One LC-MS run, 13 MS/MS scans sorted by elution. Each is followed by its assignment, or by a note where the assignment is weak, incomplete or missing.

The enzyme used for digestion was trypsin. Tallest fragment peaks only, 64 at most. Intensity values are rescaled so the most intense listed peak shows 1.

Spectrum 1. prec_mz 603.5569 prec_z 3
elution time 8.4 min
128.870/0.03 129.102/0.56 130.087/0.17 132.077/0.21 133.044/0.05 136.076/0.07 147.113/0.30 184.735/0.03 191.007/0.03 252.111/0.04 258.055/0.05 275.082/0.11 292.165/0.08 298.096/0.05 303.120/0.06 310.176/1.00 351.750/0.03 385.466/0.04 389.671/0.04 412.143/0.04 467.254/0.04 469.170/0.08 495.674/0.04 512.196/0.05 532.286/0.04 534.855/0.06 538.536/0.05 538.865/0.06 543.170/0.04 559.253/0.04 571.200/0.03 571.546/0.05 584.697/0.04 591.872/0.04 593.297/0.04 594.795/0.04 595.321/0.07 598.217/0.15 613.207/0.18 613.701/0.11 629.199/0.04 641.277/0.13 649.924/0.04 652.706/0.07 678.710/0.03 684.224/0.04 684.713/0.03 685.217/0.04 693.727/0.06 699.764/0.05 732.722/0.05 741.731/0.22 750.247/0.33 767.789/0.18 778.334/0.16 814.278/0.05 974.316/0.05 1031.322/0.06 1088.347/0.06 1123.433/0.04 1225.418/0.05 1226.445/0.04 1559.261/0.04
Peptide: NC[Carbamidomethyl]HNC[Carbamidomethyl]GGAC[Carbamidomethyl]HSEDYK, highly likely
Matched intensity: 64%
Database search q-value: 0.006
Neutral mass: 1807.649 Da
Ion assignments:
147.113 → y1
310.176 → y2
641.277 → y5
778.334 → y6
389.671 → y6^2+
1123.433 → y10
767.789 → y13^2+
512.196 → y13^3+
275.082 → b2
412.143 → b3
1031.322 → b9
584.697 → b10^2+
750.247 → b13^2+
129.102 → y1-18
130.087 → y1-17
292.165 → y2-18
258.055 → b2-17
684.224 → b12-17^2+
741.731 → b13-17^2+
252.111 → int. HN
298.096 → int. C[Carbamidomethyl]H
469.170 → int. HSED
133.044 → C(cam) immonium
136.076 → Y immonium

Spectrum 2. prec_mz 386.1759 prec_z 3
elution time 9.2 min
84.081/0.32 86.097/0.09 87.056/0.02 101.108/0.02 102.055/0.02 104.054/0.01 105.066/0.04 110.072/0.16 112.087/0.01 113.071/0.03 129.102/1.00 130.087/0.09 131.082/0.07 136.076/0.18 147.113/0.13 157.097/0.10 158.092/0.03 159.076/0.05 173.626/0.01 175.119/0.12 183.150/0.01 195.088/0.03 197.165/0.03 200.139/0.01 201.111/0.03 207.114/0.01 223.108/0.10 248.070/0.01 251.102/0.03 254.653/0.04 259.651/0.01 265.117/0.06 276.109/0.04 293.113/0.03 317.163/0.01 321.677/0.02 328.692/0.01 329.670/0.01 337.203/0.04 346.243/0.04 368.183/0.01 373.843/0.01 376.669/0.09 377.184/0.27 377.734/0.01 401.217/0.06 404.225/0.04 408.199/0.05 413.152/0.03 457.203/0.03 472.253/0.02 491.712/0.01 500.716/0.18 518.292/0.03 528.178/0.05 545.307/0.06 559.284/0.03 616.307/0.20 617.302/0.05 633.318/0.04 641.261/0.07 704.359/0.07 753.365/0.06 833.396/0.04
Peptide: GVSC[Carbamidomethyl]HGSAPER, almost certain
Matched intensity: 55%
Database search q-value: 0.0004
Organism: Escherichia coli
Neutral mass: 1155.506 Da
Ion assignments:
175.119 → y1
401.217 → y3
201.111 → y3^2+
472.253 → y4
559.284 → y5
616.307 → y6
753.365 → y7
377.184 → y7^2+
457.203 → y8^2+
500.716 → y9^2+
157.097 → b2
491.712 → b10^2+
158.092 → y1-17
368.183 → y7-18^2+
129.102 → a2
131.082 → int. SA-28
159.076 → int. SA
195.088 → int. HG
248.070 → int. SC[Carbamidomethyl]
102.055 → E immonium
110.072 → H immonium
112.087 → R-17 immonium

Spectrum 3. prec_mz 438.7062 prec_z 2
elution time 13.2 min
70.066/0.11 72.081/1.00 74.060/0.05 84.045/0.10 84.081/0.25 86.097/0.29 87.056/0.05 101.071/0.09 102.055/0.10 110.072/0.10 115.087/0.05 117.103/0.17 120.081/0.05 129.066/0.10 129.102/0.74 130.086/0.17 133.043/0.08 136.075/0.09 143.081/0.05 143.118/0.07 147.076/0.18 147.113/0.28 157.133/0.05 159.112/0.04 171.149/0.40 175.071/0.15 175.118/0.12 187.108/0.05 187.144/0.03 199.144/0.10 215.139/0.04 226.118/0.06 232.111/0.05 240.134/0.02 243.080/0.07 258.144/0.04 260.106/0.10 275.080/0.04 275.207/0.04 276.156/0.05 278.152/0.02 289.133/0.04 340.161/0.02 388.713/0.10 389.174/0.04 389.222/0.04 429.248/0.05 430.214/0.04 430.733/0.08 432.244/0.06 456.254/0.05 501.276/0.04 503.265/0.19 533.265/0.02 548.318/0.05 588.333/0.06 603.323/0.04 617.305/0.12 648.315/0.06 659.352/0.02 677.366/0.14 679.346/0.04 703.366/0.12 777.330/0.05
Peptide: VC[Carbamidomethyl]NPQMK, highly likely
Matched intensity: 48%
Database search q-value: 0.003
Neutral mass: 875.398 Da
Ion assignments:
147.113 → y1
278.152 → y2
503.265 → y4
617.305 → y5
777.330 → y6
389.174 → y6^2+
260.106 → b2
129.102 → y1-18
130.086 → y1-17
232.111 → a2
340.161 → int. NPQ
70.066 → P immonium
72.081 → V immonium
84.045 → Q-17 immonium
84.081 → K-17 immonium
87.056 → N immonium
101.071 → Q immonium
133.043 → C(cam) immonium

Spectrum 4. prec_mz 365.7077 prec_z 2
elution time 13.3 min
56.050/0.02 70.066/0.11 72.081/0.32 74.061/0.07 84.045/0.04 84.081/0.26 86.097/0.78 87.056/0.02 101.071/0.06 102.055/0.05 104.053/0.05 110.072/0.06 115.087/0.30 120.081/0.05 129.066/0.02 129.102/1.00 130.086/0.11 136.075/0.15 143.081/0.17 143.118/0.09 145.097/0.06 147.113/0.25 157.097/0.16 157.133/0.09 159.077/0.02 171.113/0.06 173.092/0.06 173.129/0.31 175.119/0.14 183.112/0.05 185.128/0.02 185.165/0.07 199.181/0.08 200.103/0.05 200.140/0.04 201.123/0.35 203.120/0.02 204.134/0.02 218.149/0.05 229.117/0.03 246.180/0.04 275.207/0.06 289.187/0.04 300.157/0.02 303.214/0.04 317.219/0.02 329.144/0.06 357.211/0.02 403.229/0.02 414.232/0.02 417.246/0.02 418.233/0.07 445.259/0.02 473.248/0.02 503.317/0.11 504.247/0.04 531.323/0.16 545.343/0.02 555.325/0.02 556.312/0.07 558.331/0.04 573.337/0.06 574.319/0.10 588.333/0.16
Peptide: AAGIEAAK, highly likely
Matched intensity: 54%
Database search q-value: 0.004
Neutral mass: 729.401 Da
Ion assignments:
147.113 → y1
218.149 → y2
289.187 → y3
418.233 → y4
588.333 → y6
143.081 → b2
200.103 → b3
129.102 → y1-18
130.086 → y1-17
200.140 → y2-18
201.123 → y2-17
115.087 → a2
300.157 → int. GIE
84.045 → E-18 immonium
84.081 → K-17 immonium
86.097 → L/I immonium
102.055 → E immonium

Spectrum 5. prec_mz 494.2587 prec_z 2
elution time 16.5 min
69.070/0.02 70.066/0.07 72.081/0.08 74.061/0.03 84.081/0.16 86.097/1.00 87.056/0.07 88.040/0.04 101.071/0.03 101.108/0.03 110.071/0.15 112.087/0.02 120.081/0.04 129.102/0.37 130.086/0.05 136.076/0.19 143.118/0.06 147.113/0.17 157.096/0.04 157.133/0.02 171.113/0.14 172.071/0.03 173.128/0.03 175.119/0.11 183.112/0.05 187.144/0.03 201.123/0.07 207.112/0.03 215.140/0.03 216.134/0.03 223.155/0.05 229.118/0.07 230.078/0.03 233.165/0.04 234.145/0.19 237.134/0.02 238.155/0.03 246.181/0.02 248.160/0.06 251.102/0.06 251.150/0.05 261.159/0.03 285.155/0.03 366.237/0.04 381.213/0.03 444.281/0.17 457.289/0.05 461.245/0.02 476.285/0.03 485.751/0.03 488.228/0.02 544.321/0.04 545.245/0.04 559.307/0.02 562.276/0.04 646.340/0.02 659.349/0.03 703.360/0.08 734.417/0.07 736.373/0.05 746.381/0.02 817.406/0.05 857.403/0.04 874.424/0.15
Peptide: IGNGSDPVTK, almost certain
Matched intensity: 62%
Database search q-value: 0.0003
Neutral mass: 986.503 Da
Ion assignments:
147.113 → y1
248.160 → y2
444.281 → y4
559.307 → y5
646.340 → y6
703.360 → y7
817.406 → y8
874.424 → y9
171.113 → b2
285.155 → b3
129.102 → y1-18
130.086 → y1-17
857.403 → y9-17
143.118 → a2
172.071 → int. GN
173.128 → int. VT-28
183.112 → int. VT-18
201.123 → int. VT
70.066 → P immonium
72.081 → V immonium
74.061 → T immonium
84.081 → K-17 immonium
86.097 → L/I immonium
87.056 → N immonium
88.040 → D immonium
101.108 → K immonium

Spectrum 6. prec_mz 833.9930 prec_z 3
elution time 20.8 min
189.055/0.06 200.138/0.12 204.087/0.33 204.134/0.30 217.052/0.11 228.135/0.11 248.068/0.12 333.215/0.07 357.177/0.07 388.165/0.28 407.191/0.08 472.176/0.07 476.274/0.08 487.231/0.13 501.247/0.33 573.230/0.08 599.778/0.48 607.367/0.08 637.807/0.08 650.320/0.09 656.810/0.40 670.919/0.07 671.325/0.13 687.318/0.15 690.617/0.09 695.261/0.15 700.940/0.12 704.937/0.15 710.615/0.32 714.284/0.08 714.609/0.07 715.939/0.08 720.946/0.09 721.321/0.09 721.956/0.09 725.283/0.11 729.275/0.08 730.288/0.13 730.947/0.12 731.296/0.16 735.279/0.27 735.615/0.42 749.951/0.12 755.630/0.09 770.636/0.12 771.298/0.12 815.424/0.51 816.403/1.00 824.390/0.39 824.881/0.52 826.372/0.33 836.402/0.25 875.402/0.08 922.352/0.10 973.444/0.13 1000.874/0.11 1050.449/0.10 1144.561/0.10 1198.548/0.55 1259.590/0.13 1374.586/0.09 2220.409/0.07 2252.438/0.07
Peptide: unidentified
Neutral mass: 2498.957 Da

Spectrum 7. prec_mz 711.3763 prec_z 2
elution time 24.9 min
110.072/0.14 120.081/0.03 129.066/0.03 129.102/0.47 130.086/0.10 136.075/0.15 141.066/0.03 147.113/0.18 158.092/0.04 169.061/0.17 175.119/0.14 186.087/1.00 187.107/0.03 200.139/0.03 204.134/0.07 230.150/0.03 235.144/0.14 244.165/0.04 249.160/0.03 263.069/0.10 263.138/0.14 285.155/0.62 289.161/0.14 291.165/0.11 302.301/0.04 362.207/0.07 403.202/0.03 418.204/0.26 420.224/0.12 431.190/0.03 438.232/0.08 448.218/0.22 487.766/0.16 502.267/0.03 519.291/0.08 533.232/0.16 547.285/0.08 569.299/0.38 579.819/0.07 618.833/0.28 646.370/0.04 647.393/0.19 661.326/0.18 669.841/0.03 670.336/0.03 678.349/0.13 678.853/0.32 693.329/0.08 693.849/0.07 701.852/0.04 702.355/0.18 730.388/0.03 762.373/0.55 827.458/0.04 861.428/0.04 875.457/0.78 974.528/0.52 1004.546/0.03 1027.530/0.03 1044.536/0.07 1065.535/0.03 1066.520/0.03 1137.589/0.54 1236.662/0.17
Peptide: TKM[Oxidation]AVLSYHDIK, less likely
Neutral mass: 1420.738 Da
Ion assignments:
147.113 → y1
762.373 → y6
875.457 → y7
438.232 → y7^2+
974.528 → y8
487.766 → y8^2+
230.150 → b2
448.218 → b4
547.285 → b5
129.102 → y1-18
130.086 → y1-17
431.190 → b4-17
730.388 → b7-17
420.224 → a4
519.291 → a5
702.355 → parent-18^2+
110.072 → H immonium
136.075 → Y immonium

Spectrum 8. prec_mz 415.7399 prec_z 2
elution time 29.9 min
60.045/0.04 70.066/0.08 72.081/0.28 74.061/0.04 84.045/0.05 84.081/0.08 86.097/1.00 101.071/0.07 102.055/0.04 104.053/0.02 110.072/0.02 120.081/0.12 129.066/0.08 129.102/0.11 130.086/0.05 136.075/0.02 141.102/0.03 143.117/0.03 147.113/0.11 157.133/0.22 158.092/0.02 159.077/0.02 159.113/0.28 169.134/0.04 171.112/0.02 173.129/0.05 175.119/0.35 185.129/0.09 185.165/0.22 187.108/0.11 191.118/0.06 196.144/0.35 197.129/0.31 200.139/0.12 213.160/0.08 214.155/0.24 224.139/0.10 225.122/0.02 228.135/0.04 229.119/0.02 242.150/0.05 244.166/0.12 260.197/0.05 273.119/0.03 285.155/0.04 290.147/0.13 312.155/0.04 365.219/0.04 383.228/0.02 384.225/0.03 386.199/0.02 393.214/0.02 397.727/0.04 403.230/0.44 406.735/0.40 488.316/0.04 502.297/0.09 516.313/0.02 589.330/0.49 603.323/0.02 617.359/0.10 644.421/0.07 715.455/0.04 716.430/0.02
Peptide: QISVLDR, highly likely
Matched intensity: 62%
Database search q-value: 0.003
Neutral mass: 829.465 Da
Ion assignments:
175.119 → y1
290.147 → y2
403.230 → y3
502.297 → y4
589.330 → y5
242.150 → b2
158.092 → y1-17
273.119 → y2-17
386.199 → y3-17
224.139 → b2-18
225.122 → b2-17
312.155 → b3-17
101.071 → a1
214.155 → a2
406.735 → parent-18^2+
159.113 → int. SV-28
185.165 → int. VL-28
187.108 → int. SV
213.160 → int. VL
229.119 → int. LD
60.045 → S immonium
72.081 → V immonium
84.045 → Q-17 immonium
86.097 → L/I immonium

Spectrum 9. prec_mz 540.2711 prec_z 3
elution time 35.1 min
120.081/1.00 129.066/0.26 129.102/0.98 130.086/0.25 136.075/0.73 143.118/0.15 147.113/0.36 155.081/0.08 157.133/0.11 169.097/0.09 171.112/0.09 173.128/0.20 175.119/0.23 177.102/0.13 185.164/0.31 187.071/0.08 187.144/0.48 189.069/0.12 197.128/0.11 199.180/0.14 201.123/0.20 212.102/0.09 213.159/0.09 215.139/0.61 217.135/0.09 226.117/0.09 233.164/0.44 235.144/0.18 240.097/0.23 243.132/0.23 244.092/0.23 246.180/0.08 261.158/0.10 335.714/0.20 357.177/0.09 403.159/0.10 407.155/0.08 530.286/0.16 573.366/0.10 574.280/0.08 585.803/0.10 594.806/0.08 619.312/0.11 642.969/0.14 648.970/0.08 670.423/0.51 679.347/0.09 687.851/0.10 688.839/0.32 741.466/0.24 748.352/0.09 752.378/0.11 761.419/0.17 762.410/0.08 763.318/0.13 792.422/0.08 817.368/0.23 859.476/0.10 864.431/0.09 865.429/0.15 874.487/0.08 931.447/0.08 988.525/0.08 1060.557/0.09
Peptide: unassigned
Neutral mass: 1617.791 Da

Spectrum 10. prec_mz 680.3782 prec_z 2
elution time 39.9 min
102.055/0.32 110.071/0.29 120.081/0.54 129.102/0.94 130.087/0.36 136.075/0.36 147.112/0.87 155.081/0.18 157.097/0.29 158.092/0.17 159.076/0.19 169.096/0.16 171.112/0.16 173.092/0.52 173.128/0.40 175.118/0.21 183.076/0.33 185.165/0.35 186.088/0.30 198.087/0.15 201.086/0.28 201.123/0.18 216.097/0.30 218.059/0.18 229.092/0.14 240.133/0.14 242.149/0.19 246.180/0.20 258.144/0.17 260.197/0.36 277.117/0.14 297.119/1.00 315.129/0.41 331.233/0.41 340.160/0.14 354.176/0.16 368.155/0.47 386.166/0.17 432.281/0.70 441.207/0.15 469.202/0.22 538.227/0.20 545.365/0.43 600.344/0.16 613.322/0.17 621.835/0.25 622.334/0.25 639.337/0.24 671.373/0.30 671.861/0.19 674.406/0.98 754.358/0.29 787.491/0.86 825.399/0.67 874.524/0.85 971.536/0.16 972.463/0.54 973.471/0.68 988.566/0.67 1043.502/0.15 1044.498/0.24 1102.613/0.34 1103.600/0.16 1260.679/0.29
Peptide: no peptide assigned
Neutral mass: 1358.742 Da
Part of the spectrum fits: EANAFADYTEVK [z=2] - y1 147.112, b2 201.086, y2 246.180, b3 315.129, b4 386.166, y5 639.337, y6 754.358, y7 825.399, y8 972.463, y9 1043.502

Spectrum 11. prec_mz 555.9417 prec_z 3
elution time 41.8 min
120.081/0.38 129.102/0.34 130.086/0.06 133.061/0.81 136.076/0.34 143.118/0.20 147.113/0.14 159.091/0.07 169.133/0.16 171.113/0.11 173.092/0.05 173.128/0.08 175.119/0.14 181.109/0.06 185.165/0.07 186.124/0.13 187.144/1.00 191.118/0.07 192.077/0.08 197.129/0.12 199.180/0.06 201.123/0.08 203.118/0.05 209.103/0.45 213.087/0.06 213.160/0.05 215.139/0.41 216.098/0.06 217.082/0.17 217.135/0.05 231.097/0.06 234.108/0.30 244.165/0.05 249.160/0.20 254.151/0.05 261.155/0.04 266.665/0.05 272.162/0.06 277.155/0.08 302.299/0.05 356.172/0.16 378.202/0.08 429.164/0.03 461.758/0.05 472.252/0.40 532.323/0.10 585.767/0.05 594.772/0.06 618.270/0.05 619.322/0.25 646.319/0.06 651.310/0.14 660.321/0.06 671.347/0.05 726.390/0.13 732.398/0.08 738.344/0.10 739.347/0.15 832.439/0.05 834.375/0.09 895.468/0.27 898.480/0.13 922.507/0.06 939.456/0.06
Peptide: AHFFDKETELTITN, highly likely
Matched intensity: 28%
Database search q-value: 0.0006
Neutral mass: 1664.803 Da
Ion assignments:
133.061 → y1
234.108 → y2
209.103 → b2
356.172 → b3
618.270 → b5
660.321 → b11^2+
216.098 → y2-18
217.082 → y2-17
651.310 → b11-18^2+
181.109 → a2
120.081 → F immonium
Probably mixed in: TIYIFPNNK [z=2] - y1 147.113, b2 215.139, y2 261.155, b3 378.202, y4 472.252, y5 619.322, y7 895.468

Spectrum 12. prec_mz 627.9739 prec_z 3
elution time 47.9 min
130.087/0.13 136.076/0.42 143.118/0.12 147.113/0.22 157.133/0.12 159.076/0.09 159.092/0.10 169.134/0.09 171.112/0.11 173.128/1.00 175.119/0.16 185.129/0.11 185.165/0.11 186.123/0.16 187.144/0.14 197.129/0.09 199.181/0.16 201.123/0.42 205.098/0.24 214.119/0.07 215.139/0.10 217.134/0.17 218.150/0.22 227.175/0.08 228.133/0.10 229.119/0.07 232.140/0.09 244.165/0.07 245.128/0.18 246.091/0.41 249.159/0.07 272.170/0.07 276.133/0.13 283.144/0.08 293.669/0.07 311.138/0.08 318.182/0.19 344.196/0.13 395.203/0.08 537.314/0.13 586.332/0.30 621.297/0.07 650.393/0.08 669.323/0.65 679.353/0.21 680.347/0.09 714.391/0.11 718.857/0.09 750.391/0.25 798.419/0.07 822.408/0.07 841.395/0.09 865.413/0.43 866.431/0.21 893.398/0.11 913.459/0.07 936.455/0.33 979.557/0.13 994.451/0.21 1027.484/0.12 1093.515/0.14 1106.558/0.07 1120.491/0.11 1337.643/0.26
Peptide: SLMNVPFVTGDKEMDAK, almost certain
Matched intensity: 34%
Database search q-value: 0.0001
Neutral mass: 1880.900 Da
Ion assignments:
147.113 → y1
218.150 → y2
893.398 → y8
994.451 → y9
1093.515 → y10
1337.643 → y12
669.323 → y12^2+
718.857 → y13^2+
841.395 → y15^2+
201.123 → b2
130.087 → y1-17
173.128 → a2
344.196 → int. VPF
Probably mixed in: FGLADAGNIYGR [z=2] - y1 175.119, b2 205.098, y2 232.140, b3 318.182, y3 395.203, y6 679.353, y7 750.391, y8 865.413, y9 936.455, y11 1106.558

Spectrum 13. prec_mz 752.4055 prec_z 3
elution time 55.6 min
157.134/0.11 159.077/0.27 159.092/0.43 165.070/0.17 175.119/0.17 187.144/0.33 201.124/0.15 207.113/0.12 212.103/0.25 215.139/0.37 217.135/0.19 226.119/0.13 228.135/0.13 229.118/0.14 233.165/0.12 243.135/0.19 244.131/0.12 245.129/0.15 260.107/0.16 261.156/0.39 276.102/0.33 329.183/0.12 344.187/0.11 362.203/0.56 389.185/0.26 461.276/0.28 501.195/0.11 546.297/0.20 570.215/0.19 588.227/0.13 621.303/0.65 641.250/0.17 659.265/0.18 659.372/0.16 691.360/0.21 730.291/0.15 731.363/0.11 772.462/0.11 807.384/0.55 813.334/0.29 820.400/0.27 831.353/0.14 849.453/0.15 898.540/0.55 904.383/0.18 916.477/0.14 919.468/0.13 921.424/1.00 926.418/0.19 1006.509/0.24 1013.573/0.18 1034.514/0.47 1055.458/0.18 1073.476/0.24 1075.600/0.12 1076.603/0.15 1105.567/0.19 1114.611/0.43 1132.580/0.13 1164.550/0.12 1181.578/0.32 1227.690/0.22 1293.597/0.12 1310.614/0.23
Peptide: ADVANLPEKIVVSVEGLTDGTK, more likely than not
Neutral mass: 2254.195 Da
Ion assignments:
691.360 → y7
820.400 → y8
919.468 → y9
1006.509 → y10
1105.567 → y11
159.077 → a2